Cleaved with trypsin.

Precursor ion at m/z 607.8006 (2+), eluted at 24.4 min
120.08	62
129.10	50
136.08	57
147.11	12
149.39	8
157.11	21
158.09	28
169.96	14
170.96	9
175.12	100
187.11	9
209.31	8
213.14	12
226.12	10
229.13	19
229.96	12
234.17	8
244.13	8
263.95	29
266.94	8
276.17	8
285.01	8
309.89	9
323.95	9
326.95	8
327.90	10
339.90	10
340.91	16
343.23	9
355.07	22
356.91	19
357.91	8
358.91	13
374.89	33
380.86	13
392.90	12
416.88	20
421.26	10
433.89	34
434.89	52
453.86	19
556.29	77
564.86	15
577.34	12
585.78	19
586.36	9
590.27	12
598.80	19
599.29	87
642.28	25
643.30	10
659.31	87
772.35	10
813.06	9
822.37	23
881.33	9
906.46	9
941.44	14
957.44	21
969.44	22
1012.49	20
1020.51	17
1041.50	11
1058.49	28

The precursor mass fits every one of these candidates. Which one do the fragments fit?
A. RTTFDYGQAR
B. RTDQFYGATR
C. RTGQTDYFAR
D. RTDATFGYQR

C
b and y ions with a match: 4 for A, 4 for B, 8 for C and 3 for D.

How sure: firm, 99%
Explained peaks: y1 (175.12), parent-NH3++ (599.29), b6 (659.31), y4 (556.29), immonium F (120.08), immonium Y (136.08), y9 (1058.49), y1-NH3 (158.09), b6-NH3 (642.28), b7 (822.37), b8 (969.44), y1-H2O (157.11), y8 (957.44), y2-NH3 (229.13), parent-H2O++ (598.80), a8 (941.44), y6 (772.35)